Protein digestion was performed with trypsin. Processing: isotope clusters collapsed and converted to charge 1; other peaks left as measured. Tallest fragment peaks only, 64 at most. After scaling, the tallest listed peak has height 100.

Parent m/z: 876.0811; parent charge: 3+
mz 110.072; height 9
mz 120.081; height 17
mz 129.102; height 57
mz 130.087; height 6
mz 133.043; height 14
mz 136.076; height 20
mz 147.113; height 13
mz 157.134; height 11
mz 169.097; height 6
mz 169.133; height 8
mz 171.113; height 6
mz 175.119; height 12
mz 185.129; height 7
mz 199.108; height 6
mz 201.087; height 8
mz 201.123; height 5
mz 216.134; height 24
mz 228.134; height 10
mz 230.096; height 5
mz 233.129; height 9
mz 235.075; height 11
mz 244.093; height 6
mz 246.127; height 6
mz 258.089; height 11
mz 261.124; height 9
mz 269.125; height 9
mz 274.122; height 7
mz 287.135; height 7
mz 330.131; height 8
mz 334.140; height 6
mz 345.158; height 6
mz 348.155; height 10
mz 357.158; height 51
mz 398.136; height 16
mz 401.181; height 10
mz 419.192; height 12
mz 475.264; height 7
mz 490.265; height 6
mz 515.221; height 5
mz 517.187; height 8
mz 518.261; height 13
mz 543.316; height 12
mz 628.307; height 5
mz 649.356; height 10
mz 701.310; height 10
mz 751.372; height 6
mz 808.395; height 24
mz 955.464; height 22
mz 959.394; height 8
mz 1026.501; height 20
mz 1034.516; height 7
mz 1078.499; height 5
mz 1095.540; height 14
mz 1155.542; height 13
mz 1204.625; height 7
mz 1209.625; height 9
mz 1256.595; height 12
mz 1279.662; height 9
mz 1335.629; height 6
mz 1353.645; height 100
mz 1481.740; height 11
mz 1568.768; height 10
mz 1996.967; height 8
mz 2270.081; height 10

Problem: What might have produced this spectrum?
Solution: C[Carbamidomethyl]PVC[Carbamidomethyl]LAEEVSKPTEAFGFEQATR
Probability correct: 99%

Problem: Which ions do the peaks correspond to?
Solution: 1353.645 [y12]; 357.158 [b3]; 808.395 [y7]; 216.134 [SK internal]; 955.464 [y8]; 1026.501 [y9]; 120.081 [F immonium]; 133.043 [a1]; 1155.542 [y10]; 1256.595 [y11]; 175.119 [y1]; 258.089 [b2]; 1481.740 [y13]; 157.134 [LA-CO internal]; 1568.768 [y14]; 701.310 [b6]; 348.155 [EAF internal]; 2270.081 [y20]; 959.394 [b8]; 201.087 [AE internal]; 1996.967 [y18]; 330.131 [AEE internal]; 517.187 [b4]; 475.264 [y4]; 274.122 [C[Carbamidomethyl]L internal]; 185.129 [LA internal]; 1335.629 [y12-H2O]; 199.108 [PT internal]; 751.372 [y6]; 171.113 [PT-CO internal]; 246.127 [C[Carbamidomethyl]L-CO internal]; 334.140 [GFE internal]; 345.158 [C[Carbamidomethyl]LA internal]; 230.096 [a2]